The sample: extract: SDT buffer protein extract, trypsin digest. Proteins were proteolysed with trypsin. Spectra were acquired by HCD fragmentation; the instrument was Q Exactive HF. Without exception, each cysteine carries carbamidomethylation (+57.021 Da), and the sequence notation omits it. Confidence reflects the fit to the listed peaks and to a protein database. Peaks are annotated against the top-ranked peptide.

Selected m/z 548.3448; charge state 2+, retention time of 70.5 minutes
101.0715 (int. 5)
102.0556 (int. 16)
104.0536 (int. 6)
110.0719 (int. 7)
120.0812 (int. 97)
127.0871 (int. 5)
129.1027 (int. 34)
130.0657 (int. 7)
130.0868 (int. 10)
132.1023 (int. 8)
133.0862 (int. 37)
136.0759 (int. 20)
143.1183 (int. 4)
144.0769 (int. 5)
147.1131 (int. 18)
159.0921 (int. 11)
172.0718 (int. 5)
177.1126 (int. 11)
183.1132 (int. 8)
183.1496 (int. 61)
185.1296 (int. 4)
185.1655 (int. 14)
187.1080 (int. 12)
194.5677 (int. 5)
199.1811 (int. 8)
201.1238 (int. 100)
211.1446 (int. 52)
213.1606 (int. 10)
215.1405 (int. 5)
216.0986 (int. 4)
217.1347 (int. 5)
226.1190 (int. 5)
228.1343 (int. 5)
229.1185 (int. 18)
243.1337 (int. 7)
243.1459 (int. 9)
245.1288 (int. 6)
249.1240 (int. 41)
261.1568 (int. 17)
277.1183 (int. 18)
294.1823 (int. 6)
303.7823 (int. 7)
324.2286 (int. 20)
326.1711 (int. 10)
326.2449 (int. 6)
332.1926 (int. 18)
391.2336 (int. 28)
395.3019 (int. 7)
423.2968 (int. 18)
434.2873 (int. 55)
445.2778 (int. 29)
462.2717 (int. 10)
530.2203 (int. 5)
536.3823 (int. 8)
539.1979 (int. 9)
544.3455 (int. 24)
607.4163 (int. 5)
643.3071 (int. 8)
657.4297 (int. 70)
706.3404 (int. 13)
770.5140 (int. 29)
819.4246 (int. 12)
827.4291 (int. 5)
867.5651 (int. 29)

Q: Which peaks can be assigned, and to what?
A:
147.1131  y1 +K
261.1568  y2 +N
332.1926  y3 +A
445.2778  y4 +L
544.3455  y5 +V
657.4297  y6 +L
770.5140  y7 +L
867.5651  y8 +P
434.2873  y8(2+)
229.1185  b2 +DL
326.1711  b3 +P
129.1027  y1-H2O
130.0868  y1-NH3
243.1459  y2-H2O
201.1238  a2
324.2286  internal LPL
326.2449  internal LLV
423.2968  internal PLLV
536.3823  internal PLLVL
607.4163  internal PLLVLA

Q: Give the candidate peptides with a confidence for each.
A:
1. DLPLLVLANK (prob. 99%)

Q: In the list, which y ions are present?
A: y1, y2, y3, y4, y5, y6, y7 and y8.

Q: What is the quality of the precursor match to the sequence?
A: The error is +4.7 ppm, given a calculated m/z of 548.3422.